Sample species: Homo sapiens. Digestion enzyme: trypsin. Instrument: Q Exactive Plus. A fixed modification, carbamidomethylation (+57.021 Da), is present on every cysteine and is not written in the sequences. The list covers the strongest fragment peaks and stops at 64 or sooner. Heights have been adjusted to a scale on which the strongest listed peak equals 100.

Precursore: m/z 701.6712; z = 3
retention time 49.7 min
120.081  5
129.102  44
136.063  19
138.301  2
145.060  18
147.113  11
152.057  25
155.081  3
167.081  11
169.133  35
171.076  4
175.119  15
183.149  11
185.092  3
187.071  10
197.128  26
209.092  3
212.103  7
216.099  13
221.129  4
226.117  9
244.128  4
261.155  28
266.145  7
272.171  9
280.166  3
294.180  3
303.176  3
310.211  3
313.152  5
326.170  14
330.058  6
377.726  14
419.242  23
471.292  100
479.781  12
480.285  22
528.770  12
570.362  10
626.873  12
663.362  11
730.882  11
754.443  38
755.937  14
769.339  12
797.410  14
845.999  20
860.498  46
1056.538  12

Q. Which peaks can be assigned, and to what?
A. 129.102 is y1-H2O; 145.060 is b2; 147.113 is y1; 216.099 is b3; 226.117 is internal GAP; 244.128 is y2-NH3; 261.155 is y2; 310.211 is internal VPI; 313.152 is b4; 326.170 is internal PVE; 377.726 is y7 2+; 419.242 is y8-H3PO4 2+; 471.292 is y4; 570.362 is y5; 754.443 is y7; 797.410 is y16-H3PO4 2+

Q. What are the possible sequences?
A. SGAPVEGAGEEALT(ph)PSVPINK
How sure: 0.99
Could also be: nothing close